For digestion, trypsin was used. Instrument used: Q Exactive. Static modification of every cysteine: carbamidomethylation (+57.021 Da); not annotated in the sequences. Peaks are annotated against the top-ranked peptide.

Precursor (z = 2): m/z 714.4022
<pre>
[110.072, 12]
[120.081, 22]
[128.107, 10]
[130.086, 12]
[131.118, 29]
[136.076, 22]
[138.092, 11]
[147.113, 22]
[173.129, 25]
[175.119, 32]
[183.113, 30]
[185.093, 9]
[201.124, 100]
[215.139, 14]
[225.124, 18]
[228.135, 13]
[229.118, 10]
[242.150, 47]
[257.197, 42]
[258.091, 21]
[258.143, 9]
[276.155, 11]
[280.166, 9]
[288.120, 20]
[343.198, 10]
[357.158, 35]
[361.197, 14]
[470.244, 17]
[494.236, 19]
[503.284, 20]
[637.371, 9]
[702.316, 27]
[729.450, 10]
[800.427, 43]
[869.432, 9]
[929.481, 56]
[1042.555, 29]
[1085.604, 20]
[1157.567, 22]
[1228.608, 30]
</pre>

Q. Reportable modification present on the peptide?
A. None to report.

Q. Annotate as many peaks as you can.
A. y1-NH3 = 130.086 | y1 = 147.113 | b2-NH3 = 225.124 | b2 = 242.150 | y2-H2O = 258.143 | y2 = 276.155 | b3 = 343.198 | y4 = 503.284 | y6 = 729.450 | y9 = 1085.604

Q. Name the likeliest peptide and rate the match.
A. LQTPCVIINLEK, 0.99

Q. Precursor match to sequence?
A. We calculate m/z 714.4000, so the error is +3.1 ppm.

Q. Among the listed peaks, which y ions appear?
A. y1, y2, y4, y6 and y9.